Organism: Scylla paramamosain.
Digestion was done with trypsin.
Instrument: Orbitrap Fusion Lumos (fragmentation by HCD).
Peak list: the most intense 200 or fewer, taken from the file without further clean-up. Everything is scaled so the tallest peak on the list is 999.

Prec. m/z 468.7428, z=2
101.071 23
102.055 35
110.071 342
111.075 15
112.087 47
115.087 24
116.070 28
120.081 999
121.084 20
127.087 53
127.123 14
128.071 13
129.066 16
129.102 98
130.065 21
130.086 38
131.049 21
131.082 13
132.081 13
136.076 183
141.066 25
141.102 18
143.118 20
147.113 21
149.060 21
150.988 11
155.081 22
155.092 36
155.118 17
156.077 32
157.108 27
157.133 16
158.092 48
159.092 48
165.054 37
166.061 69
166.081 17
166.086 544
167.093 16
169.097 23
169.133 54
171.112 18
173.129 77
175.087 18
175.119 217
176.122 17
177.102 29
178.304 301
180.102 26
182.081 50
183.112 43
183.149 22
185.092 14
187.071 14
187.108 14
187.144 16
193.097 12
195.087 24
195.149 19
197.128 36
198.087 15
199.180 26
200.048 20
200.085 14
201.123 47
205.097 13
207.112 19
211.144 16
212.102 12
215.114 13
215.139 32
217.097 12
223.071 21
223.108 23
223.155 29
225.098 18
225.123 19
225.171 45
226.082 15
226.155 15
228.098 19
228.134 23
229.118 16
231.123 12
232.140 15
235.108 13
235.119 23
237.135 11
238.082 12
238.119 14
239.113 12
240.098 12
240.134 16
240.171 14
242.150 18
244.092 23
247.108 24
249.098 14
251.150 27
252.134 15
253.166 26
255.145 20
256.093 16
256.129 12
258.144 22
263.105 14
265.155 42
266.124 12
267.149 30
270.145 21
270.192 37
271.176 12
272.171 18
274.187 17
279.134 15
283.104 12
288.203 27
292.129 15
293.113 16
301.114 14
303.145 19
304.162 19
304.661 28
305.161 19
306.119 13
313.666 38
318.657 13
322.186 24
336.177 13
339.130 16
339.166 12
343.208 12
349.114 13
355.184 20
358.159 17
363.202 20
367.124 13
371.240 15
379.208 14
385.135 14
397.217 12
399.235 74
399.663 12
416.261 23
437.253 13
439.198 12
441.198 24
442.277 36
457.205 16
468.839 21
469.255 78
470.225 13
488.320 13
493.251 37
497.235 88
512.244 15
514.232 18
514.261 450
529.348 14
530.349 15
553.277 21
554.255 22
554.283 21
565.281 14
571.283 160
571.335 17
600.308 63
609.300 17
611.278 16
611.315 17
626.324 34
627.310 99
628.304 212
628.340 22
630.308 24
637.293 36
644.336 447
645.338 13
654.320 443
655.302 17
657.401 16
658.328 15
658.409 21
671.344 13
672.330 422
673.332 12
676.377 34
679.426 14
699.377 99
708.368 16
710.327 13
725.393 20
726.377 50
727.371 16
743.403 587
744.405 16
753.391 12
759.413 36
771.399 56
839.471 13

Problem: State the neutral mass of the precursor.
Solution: In daltons, 935.471, from (m/z − 1.00728) × 2.

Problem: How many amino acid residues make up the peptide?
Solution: A total of 8 residues.

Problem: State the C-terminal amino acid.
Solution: Phenylalanine, symbol F.

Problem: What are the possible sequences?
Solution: RLEDGTVF
Certainty: firm

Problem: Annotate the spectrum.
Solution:
Imm-E	102.055
Imm-R-NH3	112.087
Imm-F	120.081
Imm-F iso1	121.084
y1	166.086
TV-CO internal	173.129
TV-H2O internal	183.112
TV internal	201.123
GTV-H2O internal	240.134
b2-NH3	253.166
GTV internal	258.144
y2	265.155
b2	270.192
LED internal	358.159
a3	371.240
b3	399.235
b4-NH3	497.235
b4	514.261
b5-H2O	553.277
b5-NH3	554.255
b5	571.283
a6	644.336
a6 iso1	645.338
b6-H2O	654.320
b6-NH3	655.302
b6	672.330
b6 iso1	673.332
a7	743.403
a7 iso1	744.405
b7-H2O	753.391
b7	771.399